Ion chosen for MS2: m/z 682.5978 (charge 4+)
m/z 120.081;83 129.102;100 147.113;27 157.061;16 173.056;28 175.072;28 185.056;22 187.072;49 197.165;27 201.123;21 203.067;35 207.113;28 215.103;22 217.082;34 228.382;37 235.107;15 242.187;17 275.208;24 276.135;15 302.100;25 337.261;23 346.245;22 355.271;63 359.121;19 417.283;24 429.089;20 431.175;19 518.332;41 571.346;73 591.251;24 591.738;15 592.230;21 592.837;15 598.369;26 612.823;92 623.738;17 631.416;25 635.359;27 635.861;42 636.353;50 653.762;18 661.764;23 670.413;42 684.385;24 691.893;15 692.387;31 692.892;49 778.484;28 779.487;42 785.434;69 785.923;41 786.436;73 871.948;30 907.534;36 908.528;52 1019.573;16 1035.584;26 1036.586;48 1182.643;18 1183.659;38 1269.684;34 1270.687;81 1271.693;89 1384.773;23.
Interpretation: KLISEVDSDGDGEISFQEFLTAAKK
Match confidence: firm, 99%
Calculated monoisotopic mass: 2726.3651 Da
Mass error: -1.1 ppm
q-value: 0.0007
Protein match: Calmodulin-like protein 5 (CALML5, Q9NZT1)
Location: 51-75
Species: Homo sapiens
Observed mass: 2726.362 Da
What each peak is: 120.081 immonium F, 129.102 y1-H2O, 147.113 y1, 242.187 b2, 275.208 y2, 302.100 int(DGE), 337.261 b3-H2O, 346.245 y3, 355.271 b3, 359.121 int(GDGE), 417.283 y4, 431.175 int(SEVD), 518.332 y5, 571.346 b5, 631.416 y6, 670.413 b6, 691.893 y12++, 778.484 y7, 785.434 b7, 907.534 y8, 1035.584 y9, 1182.643 y10, 1269.684 y11

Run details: Organisms in this study: Homo sapiens and Mus musculus. Recorded for this sample: material: differentiated dopaminergic neurons. The proteins underwent trypsin digestion. Instrument and fragmentation method: Orbitrap Exploris 480, HCD.